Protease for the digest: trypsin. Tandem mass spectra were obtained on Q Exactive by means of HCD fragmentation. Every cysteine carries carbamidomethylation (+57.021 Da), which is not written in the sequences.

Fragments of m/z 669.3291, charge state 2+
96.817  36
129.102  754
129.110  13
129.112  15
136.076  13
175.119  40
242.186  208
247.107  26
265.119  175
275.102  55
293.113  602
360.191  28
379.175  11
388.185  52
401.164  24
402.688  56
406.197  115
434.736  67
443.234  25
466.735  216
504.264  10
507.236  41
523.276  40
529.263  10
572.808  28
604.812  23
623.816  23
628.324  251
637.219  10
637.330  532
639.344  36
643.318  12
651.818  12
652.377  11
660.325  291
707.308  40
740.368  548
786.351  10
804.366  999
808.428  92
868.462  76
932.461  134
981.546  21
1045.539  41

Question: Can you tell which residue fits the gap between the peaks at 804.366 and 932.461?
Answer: They sit 128.095 apart, and that matches lysine (K) (residue mass 128.095).

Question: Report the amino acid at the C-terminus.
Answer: The residue is arginine (R).

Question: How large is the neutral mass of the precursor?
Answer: 1336.644 Da, obtained as 2 × (m/z − 1.00728).

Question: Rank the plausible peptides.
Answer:
1. EYIKPAEQGM[Oxidation]R, 99%

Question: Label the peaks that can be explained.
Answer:
| m/z | ion |
|---|---|
| 129.112 | imm. R |
| 136.076 | imm. Y |
| 175.119 | y1 |
| 242.186 | IK internal |
| 265.119 | a2 |
| 275.102 | b2-H2O |
| 293.113 | b2 |
| 379.175 | y3 |
| 388.185 | b3-H2O |
| 402.688 | y7(2+) |
| 406.197 | b3 |
| 434.736 | y8-CH4SO(2+) |
| 443.234 | y4-CH4SO |
| 466.735 | y8(2+) |
| 507.236 | y4 |
| 523.276 | y9(2+) |
| 572.808 | y10-CH4SO(2+) |
| 604.812 | y10(2+) |
| 637.330 | precursor-CH4SO(2+) |
| 643.318 | y6-CH4SO |
| 660.325 | precursor-H2O(2+) |
| 707.308 | y6 |
| 740.368 | y7-CH4SO |
| 786.351 | y7-H2O |
| 804.366 | y7 |
| 868.462 | y8-CH4SO |
| 932.461 | y8 |
| 981.546 | y9-CH4SO |
| 1045.539 | y9 |

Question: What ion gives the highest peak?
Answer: Identity of m/z 804.366: y7 - the last 7 residues (PAEQGMR), charge 1+.

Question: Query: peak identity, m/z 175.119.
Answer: At m/z 175.119: y1, corresponding to the last residue (R), charge 1+.